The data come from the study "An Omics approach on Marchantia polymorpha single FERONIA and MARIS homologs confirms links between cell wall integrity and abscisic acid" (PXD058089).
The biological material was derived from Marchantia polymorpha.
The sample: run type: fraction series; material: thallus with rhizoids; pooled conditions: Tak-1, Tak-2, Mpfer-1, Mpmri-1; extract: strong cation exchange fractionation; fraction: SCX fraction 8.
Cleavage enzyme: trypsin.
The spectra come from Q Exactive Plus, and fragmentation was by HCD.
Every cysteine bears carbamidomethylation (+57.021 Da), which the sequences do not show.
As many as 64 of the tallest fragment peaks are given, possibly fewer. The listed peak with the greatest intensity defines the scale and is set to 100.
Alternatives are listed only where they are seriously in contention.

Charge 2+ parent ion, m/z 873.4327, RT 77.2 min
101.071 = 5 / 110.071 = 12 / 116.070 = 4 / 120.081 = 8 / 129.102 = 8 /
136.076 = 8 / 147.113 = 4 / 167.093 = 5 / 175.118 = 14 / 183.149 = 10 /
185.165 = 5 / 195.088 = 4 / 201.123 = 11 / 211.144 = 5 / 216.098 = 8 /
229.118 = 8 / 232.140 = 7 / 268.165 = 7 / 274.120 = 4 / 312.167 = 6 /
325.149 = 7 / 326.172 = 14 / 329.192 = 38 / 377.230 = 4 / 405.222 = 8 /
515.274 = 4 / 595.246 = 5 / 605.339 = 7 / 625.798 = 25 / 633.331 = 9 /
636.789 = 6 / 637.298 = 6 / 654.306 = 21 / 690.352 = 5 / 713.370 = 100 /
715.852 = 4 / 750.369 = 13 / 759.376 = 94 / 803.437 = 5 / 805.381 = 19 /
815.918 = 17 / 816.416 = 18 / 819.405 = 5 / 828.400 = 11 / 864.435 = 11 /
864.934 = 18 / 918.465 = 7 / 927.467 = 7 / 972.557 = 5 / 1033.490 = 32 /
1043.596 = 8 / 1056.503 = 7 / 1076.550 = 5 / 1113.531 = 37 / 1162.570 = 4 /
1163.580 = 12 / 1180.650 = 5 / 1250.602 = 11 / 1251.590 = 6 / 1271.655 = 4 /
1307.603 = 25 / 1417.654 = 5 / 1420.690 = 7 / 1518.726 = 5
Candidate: DLPIGHGEVDPTWPGR, 99%
Chemical formula: C78H116N22O24
Mass error: -1.4 ppm
Explained intensity: 80%
Backbone bonds with an ion: 14 of 15
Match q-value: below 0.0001
Observed mass: 1744.851 Da
Residues the ladder does not order: P11-T12
Ion assignments: 175.12 (y(1)), 232.14 (y(2)), 329.19 (y(3)), 515.27 (y(4)), 713.37 (y(6)), 828.40 (y(7)), 927.47 (y(8)), 1056.50 (y(9)), 1113.53 (y(10)), 1250.60 (y(11)), 625.80 (y(11)++), 1307.60 (y(12)), 654.31 (y(12)++), 1420.69 (y(13)), 759.38 (y(14)++), 815.92 (y(15)++), 229.12 (b(2)), 326.17 (b(3)), 633.33 (b(6)), 690.35 (b(7)), 819.41 (b(8)), 918.47 (b(9)), 1033.49 (b(10)), 1417.65 (b(13)), 312.17 (y(3)-NH3), 750.37 (y(14)-H2O++), 201.12 (a(2)), 605.34 (a(6)), 864.44 (parent-H2O++), 167.09 (int(GH-CO)), 183.15 (int(LP-CO)), 195.09 (int(GH)), 211.14 (int(LP)), 268.17 (int(PIG)), 405.22 (int(PIGH)), 110.07 (immonium H), 816.42 (y(15)++ 13C), 864.93 (parent-H2O++ 13C)